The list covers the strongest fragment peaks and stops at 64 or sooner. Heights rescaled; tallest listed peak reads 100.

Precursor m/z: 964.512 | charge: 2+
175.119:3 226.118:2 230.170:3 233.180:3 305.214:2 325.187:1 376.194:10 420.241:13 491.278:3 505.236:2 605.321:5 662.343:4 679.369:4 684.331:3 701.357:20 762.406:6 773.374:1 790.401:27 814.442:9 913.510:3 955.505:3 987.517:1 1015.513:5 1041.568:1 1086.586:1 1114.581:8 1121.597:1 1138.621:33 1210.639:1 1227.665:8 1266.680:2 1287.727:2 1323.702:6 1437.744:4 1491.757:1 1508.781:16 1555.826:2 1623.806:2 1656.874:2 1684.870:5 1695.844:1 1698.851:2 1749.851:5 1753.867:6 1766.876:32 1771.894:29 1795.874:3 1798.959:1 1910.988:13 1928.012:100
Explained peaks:
y1 175.12
int QP 226.12
whole tag 305.21
int PQV 325.19
y4 376.19
b1 420.24
b2 491.28
y5 505.24
b3 605.32
b4 662.34
y7-NH3 684.33
y7 701.36
a5 762.41
b5-NH3 773.37
b5 790.40
y8 814.44
y9 913.51
parent-H2O^2+ 955.51
a7 987.52
b7 1015.51
y10 1041.57
a8 1086.59
b8 1114.58
y11-NH3 1121.60
y11 1138.62
b9-NH3 1210.64
b9 1227.67
y12 1266.68
y13 1323.70
y14 1437.74
y15-NH3 1491.76
y15 1508.78
parent 1928.01
Shortlist:
  (tmtpro)-DANGQPQVLPVEGGSR - very strong
PTMs: a TMTpro tag on the N-terminus
Monoisotopic mass: 1927.0084 Da
Intensity explained: 73%
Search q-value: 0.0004
Source protein: Tenascin-X-like (LOC103056052, A0A9F5N2D8)
Residues: 345-360
Stretches of unproven order: P10-V11, G13-S15

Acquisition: Sample organism: Python bivittatus. Sample conditions: material: heart ventricle tissue; mixed: pooled feeding timepoints (TMT multiplex). Peptides were produced with trypsin as the protease. The measurements were made on Q Exactive HF-X. Note that fragments of known charge are reported as if singly charged.